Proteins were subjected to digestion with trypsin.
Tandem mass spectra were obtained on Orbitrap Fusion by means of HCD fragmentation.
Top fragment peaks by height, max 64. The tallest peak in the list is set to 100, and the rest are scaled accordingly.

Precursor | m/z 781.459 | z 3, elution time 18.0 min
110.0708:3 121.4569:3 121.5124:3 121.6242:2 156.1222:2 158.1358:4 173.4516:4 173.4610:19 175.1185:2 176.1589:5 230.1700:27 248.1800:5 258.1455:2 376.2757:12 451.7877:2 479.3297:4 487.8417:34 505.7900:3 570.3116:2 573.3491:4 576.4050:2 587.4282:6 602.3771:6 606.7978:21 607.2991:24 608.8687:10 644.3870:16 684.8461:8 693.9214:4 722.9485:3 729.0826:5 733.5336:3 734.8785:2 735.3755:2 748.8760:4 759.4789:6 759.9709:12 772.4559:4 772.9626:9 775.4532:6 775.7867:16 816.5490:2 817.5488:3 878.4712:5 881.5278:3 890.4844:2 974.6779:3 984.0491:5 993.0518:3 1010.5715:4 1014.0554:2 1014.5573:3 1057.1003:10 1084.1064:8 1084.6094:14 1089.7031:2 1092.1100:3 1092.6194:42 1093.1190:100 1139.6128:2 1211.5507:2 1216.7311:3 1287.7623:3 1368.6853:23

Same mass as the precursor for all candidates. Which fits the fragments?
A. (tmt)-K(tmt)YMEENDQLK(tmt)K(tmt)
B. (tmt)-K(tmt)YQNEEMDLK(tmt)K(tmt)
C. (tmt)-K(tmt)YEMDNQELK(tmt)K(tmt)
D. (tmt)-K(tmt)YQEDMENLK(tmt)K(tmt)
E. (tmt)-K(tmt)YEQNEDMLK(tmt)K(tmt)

Answer: A ((tmt)-K(tmt)YMEENDQLK(tmt)K(tmt)). b and y ions matched in the spectrum: 17 for A, 6 for B, 8 for C, 7 for D and 6 for E.

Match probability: 99%
Annotated peaks: y1 (376.2757) | y2 (733.5336) | y4 (974.6779) | y4^2 (487.8417) | y5 (1089.7031) | y6^2 (602.3771) | y10^2 (878.4712) | b1 (587.4282) | b3 (881.5278) | b4 (1010.5715) | b4^2 (505.7900) | b5 (1139.6128) | b5^2 (570.3116) | b7 (1368.6853) | b7^2 (684.8461) | b8^2 (748.8760) | b10^2 (984.0491) | y4-17^2 (479.3297) | precursor-18^3 (775.4532) | precursor-17^3 (775.7867) | cleaved tag (230.1700)